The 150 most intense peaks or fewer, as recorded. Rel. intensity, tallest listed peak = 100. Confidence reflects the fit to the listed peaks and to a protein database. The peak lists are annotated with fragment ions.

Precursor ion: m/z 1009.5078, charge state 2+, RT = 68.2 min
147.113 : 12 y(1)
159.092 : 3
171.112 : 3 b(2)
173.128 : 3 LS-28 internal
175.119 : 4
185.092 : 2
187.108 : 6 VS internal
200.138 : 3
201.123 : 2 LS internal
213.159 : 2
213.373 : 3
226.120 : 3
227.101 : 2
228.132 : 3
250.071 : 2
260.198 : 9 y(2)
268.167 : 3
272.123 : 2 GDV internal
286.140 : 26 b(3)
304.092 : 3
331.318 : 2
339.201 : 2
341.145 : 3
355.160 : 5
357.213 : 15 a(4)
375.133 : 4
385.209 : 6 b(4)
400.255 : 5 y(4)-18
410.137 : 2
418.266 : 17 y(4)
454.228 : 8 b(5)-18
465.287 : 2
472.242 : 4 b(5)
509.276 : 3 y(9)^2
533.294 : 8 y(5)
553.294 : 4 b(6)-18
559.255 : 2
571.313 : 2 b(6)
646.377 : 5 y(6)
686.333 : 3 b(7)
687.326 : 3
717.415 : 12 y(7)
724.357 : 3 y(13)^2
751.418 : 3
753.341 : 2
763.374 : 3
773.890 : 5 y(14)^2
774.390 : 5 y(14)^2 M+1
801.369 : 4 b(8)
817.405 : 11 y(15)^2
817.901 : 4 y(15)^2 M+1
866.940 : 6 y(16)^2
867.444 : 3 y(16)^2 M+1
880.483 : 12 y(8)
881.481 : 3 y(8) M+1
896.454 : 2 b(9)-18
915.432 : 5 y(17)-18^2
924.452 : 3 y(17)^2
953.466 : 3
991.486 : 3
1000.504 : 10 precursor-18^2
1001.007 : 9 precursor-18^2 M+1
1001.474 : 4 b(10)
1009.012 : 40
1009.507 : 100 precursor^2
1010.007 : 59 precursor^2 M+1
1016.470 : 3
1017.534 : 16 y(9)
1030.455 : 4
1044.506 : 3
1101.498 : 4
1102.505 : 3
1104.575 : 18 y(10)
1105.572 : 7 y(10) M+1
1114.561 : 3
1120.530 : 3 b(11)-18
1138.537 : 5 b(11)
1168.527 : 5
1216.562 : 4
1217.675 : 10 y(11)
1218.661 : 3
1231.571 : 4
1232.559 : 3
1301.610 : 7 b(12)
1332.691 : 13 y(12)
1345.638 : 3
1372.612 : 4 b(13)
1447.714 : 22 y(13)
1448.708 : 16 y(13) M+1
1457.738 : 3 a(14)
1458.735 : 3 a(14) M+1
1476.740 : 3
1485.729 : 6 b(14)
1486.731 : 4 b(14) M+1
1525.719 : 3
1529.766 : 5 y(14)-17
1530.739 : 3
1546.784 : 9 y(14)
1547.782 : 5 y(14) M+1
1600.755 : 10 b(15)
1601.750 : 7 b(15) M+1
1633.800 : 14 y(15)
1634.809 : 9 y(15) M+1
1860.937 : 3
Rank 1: LGDVSVDDLSHYAIDGTIK (99%)
Elemental formula: C88H140N22O32
Error: +0.3 ppm
Intensity explained: 78%
Bond coverage: 16 of 18
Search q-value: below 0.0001
Measured neutral mass: 2017.001 Da
Residues whose order the peaks leave open: L1-G2, G16-T17

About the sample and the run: Sample: Maribacter sp. MAR_2009_72. Protease: trypsin. Spectra were recorded on Q Exactive HF using HCD fragmentation.